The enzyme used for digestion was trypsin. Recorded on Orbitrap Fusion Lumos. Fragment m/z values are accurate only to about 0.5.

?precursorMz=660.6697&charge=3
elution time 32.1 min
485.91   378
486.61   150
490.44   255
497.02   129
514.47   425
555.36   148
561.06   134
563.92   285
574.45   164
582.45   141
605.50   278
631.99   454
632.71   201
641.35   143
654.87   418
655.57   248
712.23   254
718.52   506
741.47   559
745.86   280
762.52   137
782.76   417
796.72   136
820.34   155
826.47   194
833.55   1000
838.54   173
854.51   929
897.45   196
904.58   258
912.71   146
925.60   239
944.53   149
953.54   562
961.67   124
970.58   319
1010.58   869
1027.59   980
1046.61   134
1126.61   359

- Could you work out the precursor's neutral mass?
  Evaluating 3 × (m/z − 1.00728) gives 1978.987 Da.

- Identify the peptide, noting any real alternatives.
  1. RPDEGWLVGHDIDTTLR (99%)

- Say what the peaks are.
  833.55	y_7
1027.59	y_9
854.51	b_7
1010.58	b_9
953.54	b_8
741.47	b_6
718.52	y_6
631.99	b_11^2+
514.47	y_9^2+
654.87	parent-H2O^3+
485.91	y_8^2+
1126.61	y_10
970.58	y_8
563.92	y_10^2+
745.86	b_13^2+
605.50	y_5
490.44	y_4
826.47	a_7
574.45	b_10^2+
555.36	b_5
912.71	y_16^2+
796.72	b_14^2+
497.02	b_9-H2O^2+

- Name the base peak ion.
  The peak at m/z 833.55 is the ion y_7, which here means the last 7 residues (DIDTTLR), charge 1+.

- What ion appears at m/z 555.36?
  At m/z 555.36 the ion is b_5, which denotes the first 5 residues (RPDEG), charge 1+.

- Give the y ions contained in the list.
  y4, y5, y6, y7, y8, y9, y10 and y16.

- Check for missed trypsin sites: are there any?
  None.